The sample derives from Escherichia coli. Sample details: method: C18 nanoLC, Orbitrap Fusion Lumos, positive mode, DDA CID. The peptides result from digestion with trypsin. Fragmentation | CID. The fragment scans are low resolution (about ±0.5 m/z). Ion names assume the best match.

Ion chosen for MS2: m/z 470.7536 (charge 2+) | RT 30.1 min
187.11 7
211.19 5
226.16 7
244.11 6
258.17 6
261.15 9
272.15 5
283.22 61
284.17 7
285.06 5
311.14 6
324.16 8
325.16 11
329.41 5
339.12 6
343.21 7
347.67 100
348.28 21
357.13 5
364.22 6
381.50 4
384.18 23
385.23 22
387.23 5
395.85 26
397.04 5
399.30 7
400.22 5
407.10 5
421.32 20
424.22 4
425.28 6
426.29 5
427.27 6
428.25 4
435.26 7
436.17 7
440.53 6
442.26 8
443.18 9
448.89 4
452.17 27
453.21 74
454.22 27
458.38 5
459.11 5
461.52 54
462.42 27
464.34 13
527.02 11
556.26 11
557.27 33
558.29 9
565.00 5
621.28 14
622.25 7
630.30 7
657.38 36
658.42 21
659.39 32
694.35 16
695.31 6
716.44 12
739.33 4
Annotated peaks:
- y2 +PR, 272.15
- y3 +I, 385.23
- y5 +GD, 557.27
- y6 +H, 694.35
- y6++, 347.67
- y7++ +F, 421.32
- b3 +VFH, 384.18
- b5 +GD, 556.26
- p-H2O++, 461.52
- y5 isotope, 558.29
- y6 isotope, 695.31
Match: VFHGDIPR
Confidence in the match: confident
Mods: none; Formula: C43H65N13O11; Error: -0.0 ppm; Matched intensity: 32%; Bond coverage: 5 of 7; Protein: PTS system glucose-specific EIICB component (ptsG, P69788); Location: 232-239; Taxon: Escherichia coli; Neutral mass: 939.493 Da; Stretches of unproven order: G4-D5, P7-R8